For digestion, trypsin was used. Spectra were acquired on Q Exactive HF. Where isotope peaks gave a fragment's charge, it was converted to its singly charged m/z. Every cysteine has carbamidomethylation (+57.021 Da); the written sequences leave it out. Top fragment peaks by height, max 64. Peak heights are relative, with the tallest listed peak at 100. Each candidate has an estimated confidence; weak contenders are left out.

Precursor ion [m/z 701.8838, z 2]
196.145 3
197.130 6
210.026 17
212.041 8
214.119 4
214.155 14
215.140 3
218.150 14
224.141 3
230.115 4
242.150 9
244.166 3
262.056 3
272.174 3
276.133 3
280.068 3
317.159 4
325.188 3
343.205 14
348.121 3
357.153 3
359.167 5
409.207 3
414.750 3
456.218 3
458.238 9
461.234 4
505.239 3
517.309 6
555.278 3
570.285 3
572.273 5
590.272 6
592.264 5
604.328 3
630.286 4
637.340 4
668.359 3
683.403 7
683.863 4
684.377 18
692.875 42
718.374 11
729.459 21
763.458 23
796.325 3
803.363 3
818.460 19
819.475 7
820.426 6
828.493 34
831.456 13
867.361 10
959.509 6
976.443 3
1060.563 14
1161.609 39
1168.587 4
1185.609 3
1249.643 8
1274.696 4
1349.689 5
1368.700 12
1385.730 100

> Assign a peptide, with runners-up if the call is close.
QLTTQLKENEAK
Probability correct: 99%

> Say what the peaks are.
214.16: a2, 218.15: y2, 224.14: b2-H2O, 242.15: b2, 325.19: b3-H2O, 461.23: y4, 555.28: b5-NH3, 572.27: y5-H2O, 590.27: y5, 668.36: b6-NH3, 692.88: parent-H2O(2+), 718.37: y6, 831.46: y7, 959.51: y8, 1060.56: y9, 1161.61: y10, 1168.59: b10-NH3, 1185.61: b10, 1274.70: y11